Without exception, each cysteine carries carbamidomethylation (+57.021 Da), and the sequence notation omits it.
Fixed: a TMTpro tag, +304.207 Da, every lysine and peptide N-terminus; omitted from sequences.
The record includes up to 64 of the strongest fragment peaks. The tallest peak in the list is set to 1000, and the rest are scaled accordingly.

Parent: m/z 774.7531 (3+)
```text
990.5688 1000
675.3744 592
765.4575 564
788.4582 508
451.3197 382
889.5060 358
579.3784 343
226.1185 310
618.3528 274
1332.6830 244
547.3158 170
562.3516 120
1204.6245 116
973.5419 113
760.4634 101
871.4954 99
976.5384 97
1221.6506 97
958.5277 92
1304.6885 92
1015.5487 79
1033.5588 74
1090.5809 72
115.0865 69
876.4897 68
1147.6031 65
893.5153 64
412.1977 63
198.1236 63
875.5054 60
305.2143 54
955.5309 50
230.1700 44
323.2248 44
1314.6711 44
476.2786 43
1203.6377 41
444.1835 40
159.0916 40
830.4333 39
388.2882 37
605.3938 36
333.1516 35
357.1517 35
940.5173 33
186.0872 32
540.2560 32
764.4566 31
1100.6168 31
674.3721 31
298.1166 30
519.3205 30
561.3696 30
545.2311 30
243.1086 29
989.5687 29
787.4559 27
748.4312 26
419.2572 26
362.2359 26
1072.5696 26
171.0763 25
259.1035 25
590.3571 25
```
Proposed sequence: GGGAAGLTSGGGGQPQWQK
Reliability: 0.99
Molecular formula: C88[13C]14H162N26[15N]4O31; Precursor error: +0.1 ppm; Share of listed intensity explained: 89%; Neutral mass: 2321.237 Da
Peak identities:
y1	451.3197
y2	579.3784
y3	765.4575
y4	893.5153
y5	990.5688
b1	362.2359
b2	419.2572
b3	476.2786
b4	547.3158
b5	618.3528
b6	675.3744
b7	788.4582
b8	889.5060
b9	976.5384
b10	1033.5588
b11	1090.5809
b12	1147.6031
b13	1204.6245
b14	1332.6830
y2-H2O	561.3696
y2-NH3	562.3516
y3-NH3	748.4312
y4-H2O	875.5054
y4-NH3	876.4897
y5-NH3	973.5419
b8-H2O	871.4954
b9-H2O	958.5277
b10-H2O	1015.5487
b11-H2O	1072.5696
b14-H2O	1314.6711
a4	519.3205
a5	590.3571
a7	760.4634
a14	1304.6885
int. GQ	186.0872
int. QP-CO	198.1236
int. QP	226.1185
int. GGQ	243.1086
int. SGGG	259.1035
int. PQW	412.1977
int. QPQW	540.2560
immonium W	159.0916
whole tag	305.2143

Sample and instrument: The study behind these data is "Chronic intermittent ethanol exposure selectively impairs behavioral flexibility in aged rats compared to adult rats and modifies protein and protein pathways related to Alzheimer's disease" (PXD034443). The sample analysed here came from Rattus norvegicus. Conditions of this sample: material: hippocampus; time: young adult (8 weeks old at start); tmt mix: ethanol gavage and water gavage rats; fraction: 7. Protease: trypsin. Mass spectrometer: Q Exactive HF.